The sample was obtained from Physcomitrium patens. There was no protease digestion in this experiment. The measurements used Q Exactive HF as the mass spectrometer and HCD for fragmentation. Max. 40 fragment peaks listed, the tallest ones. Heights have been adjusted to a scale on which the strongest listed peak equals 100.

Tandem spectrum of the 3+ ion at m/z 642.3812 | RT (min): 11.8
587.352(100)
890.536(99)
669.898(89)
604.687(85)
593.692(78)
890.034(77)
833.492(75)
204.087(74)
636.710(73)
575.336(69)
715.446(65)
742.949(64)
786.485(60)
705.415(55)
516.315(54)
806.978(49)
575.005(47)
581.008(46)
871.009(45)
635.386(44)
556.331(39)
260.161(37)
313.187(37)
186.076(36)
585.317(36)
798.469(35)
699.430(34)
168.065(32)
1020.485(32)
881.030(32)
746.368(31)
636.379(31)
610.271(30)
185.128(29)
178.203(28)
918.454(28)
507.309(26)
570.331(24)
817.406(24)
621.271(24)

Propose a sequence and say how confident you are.
IAQQSKGAKGAVAKAGAKIQ
Chance of being right: 99%
Could also be: nothing close

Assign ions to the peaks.
* 185.13 = b2
* 260.16 = y2
* 313.19 = b3
* 507.31 = y11++
* 516.32 = y5
* 570.33 = b12++
* 581.01 = y18+++
* 587.35 = y6
* 604.69 = y19+++
* 635.39 = y14++
* 636.38 = prec-H2O+++
* 636.71 = prec-NH3+++
* 669.90 = b14++
* 699.43 = y15++
* 705.42 = b15++
* 715.45 = y7
* 742.95 = y16++
* 786.49 = y8
* 798.47 = y17-NH3++
* 806.98 = y17++
* 833.49 = b18++
* 871.01 = y18++
* 881.03 = b19-H2O++
* 890.03 = b19++
* 890.54 = b19++ isotope